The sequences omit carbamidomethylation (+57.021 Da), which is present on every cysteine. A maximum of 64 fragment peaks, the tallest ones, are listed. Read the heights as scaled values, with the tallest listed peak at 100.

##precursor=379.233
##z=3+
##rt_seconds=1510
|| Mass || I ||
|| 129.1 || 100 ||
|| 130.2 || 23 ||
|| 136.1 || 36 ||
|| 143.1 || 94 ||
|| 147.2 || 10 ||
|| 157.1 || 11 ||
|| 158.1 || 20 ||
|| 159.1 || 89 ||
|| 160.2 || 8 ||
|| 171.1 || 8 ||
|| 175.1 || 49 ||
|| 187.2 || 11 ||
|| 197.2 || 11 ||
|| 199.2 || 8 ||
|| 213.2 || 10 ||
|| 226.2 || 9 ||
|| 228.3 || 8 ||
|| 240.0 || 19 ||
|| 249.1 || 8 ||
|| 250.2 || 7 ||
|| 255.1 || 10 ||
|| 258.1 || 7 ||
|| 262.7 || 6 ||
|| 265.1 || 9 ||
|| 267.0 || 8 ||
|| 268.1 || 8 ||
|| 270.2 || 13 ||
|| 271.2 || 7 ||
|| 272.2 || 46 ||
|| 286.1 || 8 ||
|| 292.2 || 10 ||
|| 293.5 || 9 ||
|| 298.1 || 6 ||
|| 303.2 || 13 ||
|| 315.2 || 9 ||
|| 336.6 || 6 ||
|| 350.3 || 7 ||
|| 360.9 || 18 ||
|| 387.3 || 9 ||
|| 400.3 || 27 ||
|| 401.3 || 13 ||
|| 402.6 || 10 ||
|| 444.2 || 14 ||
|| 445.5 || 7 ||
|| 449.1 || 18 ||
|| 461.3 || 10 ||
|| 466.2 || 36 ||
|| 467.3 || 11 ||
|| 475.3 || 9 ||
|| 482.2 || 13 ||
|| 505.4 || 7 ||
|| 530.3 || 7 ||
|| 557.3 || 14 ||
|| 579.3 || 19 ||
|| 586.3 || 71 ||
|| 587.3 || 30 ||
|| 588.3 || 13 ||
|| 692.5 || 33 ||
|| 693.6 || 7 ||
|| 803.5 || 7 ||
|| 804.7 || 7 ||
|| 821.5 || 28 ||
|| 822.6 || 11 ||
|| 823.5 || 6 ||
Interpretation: SVKELIYKR (almost certain, 99%)
Chemical formula: C52H90N14O14; Monoisotopic mass: 1134.6761 Da; Intensity explained: 38%; Bonds covered: 7 of 8; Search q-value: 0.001; Order not fixed by the main ion series: S1-V2
Marked peaks: a2 at 159.1, y1 at 175.1, y3 at 466.2, immonium Y at 136.1, y5 at 692.5, y6 at 821.5, y1-NH3 or b3²⁺ at 158.1, y4 at 579.3, b5 at 557.3, b4 at 444.2, y2 at 303.2, b5-H2O²⁺ at 270.2, y6 M+1 at 822.6, b2 at 187.2, y3 M+1 at 467.3, y1-H2O at 157.1, b3 at 315.2, y7²⁺ at 475.3, y5 M+1 at 693.6, y6-H2O at 803.5, b3-NH3 at 298.1

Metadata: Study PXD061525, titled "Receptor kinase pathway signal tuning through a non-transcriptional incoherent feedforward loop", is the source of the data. Species: Arabidopsis thaliana. Conditions of this sample: treatment: CLE45 peptide; material: seedlings; dose: 20 nM; time: 2 h treatment; extract: anti-GFP immunoprecipitate, MAKR5 gel band 60-100 kDa. The protein sample was treated with trypsin for digestion. The instrument was Orbitrap Fusion. Fragment masses are of low resolution, good to about 0.5 m/z.